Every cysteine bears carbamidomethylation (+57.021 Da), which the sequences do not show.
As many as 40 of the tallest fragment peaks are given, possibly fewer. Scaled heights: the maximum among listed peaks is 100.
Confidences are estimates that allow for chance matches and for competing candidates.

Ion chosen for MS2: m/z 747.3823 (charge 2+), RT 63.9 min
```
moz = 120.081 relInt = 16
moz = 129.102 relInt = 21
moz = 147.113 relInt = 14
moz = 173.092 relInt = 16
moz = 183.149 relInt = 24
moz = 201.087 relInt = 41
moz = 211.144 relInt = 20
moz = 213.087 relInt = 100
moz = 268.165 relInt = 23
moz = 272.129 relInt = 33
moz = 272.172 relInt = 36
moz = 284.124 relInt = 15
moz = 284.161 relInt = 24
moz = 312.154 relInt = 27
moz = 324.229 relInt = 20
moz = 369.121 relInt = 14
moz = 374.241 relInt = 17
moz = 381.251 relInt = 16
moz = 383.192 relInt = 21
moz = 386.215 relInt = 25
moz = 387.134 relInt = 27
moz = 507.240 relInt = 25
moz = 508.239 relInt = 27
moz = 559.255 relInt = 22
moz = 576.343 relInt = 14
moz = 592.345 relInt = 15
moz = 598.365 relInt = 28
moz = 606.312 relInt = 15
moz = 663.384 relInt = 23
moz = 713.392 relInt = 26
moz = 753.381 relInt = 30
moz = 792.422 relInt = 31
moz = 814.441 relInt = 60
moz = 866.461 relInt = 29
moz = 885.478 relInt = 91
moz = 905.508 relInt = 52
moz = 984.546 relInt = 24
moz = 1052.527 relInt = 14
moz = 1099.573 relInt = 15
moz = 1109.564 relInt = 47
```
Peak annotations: y1 +K = 147.113, y5 = 507.240, y6 +V = 606.312, y7 +F = 753.381, y8 +L = 866.461, y9 +W = 1052.527, y10 +G = 1109.564, b2 +AE = 201.087, b3 +A = 272.129, y1-H2O = 129.102, a2 = 173.092, Imm-F = 120.081
Peptide candidates: {"AEALGWLFVSEGSK": "50%", "AEALGWIFVSEGSK": "50%"}
I/L variants: identical fragment masses.
Measured neutral mass: 1492.750 Da

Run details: The sample was digested using trypsin. The spectra come from Q Exactive Plus, and fragmentation was by HCD.